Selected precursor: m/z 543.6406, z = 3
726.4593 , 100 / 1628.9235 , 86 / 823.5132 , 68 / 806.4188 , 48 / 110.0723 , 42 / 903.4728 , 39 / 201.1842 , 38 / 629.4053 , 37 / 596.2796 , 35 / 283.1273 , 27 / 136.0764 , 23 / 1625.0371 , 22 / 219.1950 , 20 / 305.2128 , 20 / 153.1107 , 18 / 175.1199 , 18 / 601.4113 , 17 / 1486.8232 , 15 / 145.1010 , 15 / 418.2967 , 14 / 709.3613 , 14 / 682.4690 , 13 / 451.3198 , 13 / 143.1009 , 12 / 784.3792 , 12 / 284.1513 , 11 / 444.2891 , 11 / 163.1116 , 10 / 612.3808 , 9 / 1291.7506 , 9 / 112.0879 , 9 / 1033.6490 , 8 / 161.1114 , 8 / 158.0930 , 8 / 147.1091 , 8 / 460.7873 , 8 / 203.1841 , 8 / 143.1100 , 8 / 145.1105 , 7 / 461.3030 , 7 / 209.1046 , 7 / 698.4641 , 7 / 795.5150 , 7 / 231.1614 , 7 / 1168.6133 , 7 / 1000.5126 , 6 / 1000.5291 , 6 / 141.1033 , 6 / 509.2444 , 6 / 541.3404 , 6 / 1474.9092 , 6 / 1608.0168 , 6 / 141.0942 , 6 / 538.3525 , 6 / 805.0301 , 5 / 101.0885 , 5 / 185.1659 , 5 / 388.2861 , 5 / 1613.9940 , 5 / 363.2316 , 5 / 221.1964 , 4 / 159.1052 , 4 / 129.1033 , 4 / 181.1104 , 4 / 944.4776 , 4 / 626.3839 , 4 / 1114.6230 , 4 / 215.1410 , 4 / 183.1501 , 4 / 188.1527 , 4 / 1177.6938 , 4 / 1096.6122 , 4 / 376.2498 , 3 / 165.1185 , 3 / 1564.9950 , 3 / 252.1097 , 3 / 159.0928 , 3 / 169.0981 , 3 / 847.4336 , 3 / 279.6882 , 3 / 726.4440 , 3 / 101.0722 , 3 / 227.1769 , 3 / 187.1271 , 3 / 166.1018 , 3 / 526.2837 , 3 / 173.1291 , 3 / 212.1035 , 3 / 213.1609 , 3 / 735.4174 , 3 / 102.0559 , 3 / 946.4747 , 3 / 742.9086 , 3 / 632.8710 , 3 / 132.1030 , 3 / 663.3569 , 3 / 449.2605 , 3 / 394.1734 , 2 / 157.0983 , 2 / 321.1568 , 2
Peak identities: 112.0879 [imm. R-17]; 136.0764 [imm. Y]; 141.1033 [int PA-28]; 158.0930 [y1-17]; 169.0981 [int PA]; 175.1199 [y1]; 231.1614 [b1^2+]; 279.6882 [b2^2+]; 305.2128 [whole tag]; 321.1568 [y2-17]; 460.7873 [b6^2+]; 509.2444 [y5]; 541.3404 [b2-17]; 596.2796 [y6]; 601.4113 [a3]; 612.3808 [b3-17]; 629.4053 [b3]; 698.4641 [a4]; 709.3613 [y7]; 726.4593 [b4]; 795.5150 [a5]; 806.4188 [y8]; 823.5132 [b5]; 903.4728 [y9]; 1000.5291 [y10]; 1033.6490 [b7]; 1168.6133 [y12]; 1177.6938 [b9]; 1291.7506 [b11]; 1628.9235 [parent]
Suggested sequence: [iTRAQ8plex]-RPAPPPISGGGYR [0.99]
Modified residues: an iTRAQ 8-plex tag on the N-terminus
Calculated monoisotopic mass: 1627.9101 Da
Precursor error: -6.2 ppm
Intensity explained: 54%
Bonds covered: 11 of 12
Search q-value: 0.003
Observed mass: 1627.900 Da
Residues the ladder does not order: none

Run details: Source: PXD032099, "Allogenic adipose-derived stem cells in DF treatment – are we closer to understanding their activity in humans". The specimen is from Homo sapiens. Experimental condition: material: wound scraping; clinical group: neuropathic diabetic foot ulcer. The sample was digested using trypsin. The peptides were measured on Q Exactive. Multiply charged fragments may be listed at their singly charged m/z, since the data were charge-deconvoluted.